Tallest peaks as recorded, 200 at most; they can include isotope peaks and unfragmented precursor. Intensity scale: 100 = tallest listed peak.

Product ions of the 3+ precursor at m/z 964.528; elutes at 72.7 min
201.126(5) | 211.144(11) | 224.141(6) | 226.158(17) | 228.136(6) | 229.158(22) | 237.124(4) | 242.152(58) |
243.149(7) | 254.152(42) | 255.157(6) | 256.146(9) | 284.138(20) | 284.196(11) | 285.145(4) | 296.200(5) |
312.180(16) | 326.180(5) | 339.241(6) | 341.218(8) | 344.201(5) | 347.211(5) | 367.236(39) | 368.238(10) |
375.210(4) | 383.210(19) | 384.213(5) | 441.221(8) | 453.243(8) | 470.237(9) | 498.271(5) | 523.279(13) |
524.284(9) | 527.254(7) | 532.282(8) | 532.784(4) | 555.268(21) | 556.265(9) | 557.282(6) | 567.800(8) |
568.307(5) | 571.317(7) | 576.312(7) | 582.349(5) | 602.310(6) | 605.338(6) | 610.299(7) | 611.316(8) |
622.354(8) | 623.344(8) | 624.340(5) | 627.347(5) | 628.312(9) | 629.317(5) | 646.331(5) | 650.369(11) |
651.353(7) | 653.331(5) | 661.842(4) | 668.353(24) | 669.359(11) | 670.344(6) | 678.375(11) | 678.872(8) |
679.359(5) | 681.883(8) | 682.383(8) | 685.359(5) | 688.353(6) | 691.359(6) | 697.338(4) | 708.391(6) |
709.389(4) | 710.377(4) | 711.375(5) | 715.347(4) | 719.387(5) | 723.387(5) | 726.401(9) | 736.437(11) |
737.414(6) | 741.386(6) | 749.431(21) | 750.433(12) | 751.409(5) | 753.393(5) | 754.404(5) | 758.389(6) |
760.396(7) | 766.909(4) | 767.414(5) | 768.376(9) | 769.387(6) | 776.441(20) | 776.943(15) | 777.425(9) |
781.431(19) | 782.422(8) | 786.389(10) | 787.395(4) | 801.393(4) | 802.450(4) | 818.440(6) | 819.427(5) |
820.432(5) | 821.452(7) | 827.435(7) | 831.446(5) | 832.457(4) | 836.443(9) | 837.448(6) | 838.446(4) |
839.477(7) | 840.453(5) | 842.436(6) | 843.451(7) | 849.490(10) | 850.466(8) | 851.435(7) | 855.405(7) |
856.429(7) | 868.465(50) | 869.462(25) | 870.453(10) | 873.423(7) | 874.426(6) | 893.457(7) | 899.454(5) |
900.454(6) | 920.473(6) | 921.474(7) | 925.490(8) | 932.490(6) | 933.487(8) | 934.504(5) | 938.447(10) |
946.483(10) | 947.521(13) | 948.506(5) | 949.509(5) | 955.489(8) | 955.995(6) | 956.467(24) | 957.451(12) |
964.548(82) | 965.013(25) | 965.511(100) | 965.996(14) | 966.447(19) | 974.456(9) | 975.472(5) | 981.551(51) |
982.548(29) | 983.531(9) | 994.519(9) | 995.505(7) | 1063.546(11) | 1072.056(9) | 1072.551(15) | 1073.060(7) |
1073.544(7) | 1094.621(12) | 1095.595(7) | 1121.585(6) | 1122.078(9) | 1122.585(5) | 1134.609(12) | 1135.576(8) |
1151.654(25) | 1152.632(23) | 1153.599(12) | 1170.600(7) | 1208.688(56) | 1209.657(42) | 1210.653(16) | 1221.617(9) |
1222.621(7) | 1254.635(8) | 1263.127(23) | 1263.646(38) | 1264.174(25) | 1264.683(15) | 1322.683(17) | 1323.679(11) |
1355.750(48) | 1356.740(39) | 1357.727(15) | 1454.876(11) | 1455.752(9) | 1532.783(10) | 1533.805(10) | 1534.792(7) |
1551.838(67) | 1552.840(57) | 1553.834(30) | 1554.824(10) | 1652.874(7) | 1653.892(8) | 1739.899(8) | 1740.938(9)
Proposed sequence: [+57.0215]-VPIPWVSGTSASTPVFGGILSLINEHR, 70%; or another sequence or form, 30%
Peak assignments:
201.126	int. LS
211.144	int. PI
226.158	a2
228.136	int. IN
254.152	b2
255.157	b2 isotope
256.146	int. PW-CO
284.138	int. PW
284.196	int. GIL
312.180	y2
339.241	a3
341.218	int. LIN
367.236	b3
368.238	b3 isotope
383.210	int. PWV
384.213	int. PWV isotope
441.221	y3
555.268	y4
628.312	int. PWVSGT
629.317	int. PWVSGT isotope
650.369	b5
668.353	y5
669.359	y5 isotope
678.375	y12 2+
678.872	y12 2+ isotope
719.387	y13-NH3 2+
749.431	b6
750.433	b6 isotope
776.441	y14 2+
776.943	y14 2+ isotope
781.431	y6
818.440	y15-NH3 2+
850.466	y7-H2O
851.435	y7-NH3
868.465	y7
869.462	y7 isotope
981.551	y8
982.548	y8 isotope
994.519	b9
1063.546	b10-H2O
1072.056	y21 2+
1072.551	y21 2+ isotope
1073.060	y21 2+ 2nd isotope
1094.621	y9
1121.585	y22 2+
1122.078	y22 2+ isotope
1122.585	y22 2+ 2nd isotope
1134.609	b11-H2O
1151.654	y10
1208.688	y11
1221.617	b12-H2O
1222.621	b12-H2O isotope
1254.635	y24-NH3 2+
1322.683	b13-H2O
1323.679	b13-H2O isotope
1355.750	y12
1551.838	y14
1552.840	y14 isotope
1553.834	y14 2nd isotope
1554.824	y14 3rd isotope

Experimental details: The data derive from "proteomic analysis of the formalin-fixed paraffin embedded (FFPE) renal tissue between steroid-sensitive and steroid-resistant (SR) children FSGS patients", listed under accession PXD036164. Source organism: Homo sapiens. Peptides were generated by digestion with trypsin. Instrument = Q Exactive HF; fragmentation = HCD.